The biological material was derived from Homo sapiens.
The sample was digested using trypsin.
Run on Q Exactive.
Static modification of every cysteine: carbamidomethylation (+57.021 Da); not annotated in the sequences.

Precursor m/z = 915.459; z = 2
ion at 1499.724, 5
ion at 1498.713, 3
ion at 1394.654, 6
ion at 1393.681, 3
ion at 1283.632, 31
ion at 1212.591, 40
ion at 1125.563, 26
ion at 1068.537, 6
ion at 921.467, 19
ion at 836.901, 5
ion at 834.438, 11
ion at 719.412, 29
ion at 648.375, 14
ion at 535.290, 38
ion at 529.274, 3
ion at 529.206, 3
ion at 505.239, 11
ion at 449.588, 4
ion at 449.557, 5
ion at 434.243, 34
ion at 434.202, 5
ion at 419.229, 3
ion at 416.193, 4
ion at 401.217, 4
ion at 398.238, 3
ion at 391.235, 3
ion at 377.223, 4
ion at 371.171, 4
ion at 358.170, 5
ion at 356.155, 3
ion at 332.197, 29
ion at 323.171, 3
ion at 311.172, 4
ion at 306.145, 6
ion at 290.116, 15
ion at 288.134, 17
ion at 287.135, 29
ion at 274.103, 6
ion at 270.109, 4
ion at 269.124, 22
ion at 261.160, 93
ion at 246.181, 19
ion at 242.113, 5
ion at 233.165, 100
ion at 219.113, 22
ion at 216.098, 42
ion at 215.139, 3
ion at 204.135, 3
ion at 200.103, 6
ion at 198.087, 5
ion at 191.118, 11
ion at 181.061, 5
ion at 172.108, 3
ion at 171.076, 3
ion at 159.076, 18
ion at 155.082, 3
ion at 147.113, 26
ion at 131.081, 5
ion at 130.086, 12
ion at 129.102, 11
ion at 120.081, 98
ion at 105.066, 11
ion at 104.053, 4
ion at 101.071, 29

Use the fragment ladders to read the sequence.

The precursor appears at m/z 915.459 with charge 2+; its neutral mass is 1828.903 Da.

y series, C-terminal residue first, counted from water plus a proton (19.018):
y1 147.113: +128.095 = K
y2 246.181: +99.068 = V
y3 377.223: +131.042 = M
y4 434.243: +57.020 = G
y5 535.290: +101.047 = T
y6 648.375: +113.085 = L/I
y7 719.412: +71.037 = A
y8 834.438: +115.026 = D
y9 921.467: +87.029 = S
y10 1068.537: +147.070 = F
y11 1125.563: +57.026 = G
y12 1212.591: +87.028 = S
y13 1283.632: +71.041 = A
y15 1498.713: +215.081 = a gap that fits N + T, or Q + S (order open)
Between the last y ion and the whole peptide (MH+): 331.20 = residues left unassigned

b series (read from the N-terminus; start 1.007, a proton):
b2 261.160: +260.153 = a gap that fits F + L/I (order open)
b3 332.197: +71.037 = A
b4 419.229: +87.032 = S

Across the two ladders, b 419.229 to the complement of y 1283.632: 128.06 = Q

So far the sequence reads [260.153 Da]ASQASGFSDALTGMVK, with masses in place of the unread parts. Leu and Ile weigh the same, so both are written L.

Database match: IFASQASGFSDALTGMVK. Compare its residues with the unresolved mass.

IF accounts for the 260.153 gap (calc. 260.152).
The whole peptide comes to 1828.903 Da, against 1828.903 measured.

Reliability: almost certain, 99%
Identified fragments: 101.071 immonium Q, 104.053 immonium M, 120.081 immonium F, 129.102 y1-18, 130.086 y1-17, 131.081 internal-AS-28, 147.113 y1, 159.076 internal-AS, 172.108 internal-QA-28, 191.118 internal-FA-28, 198.087 internal-SQ-18, 200.103 internal-QA, 215.139 internal-LT, 216.098 internal-SQ, 219.113 internal-FA, 233.165 a2, 246.181 y2, 261.160 b2, 269.124 internal-ASQ-18, 274.103 internal-SDA, 287.135 internal-ASQ, 288.134 internal-FAS-18, 290.116 internal-TGM, 306.145 internal-FAS, 332.197 b3, 358.170 internal-ASQA, 377.223 y3, 391.235 a4, 401.217 b4-18, 419.229 b4, 434.202 internal-FASQ, 434.243 y4, 529.274 b5-18, 535.290 y5, 648.375 y6, 719.412 y7, 834.438 y8, 921.467 y9, 1068.537 y10, 1125.563 y11, 1212.591 y12, 1283.632 y13, 1393.681 y14-18, 1394.654 y14-17, 1498.713 y15, 1499.724 y15 isotope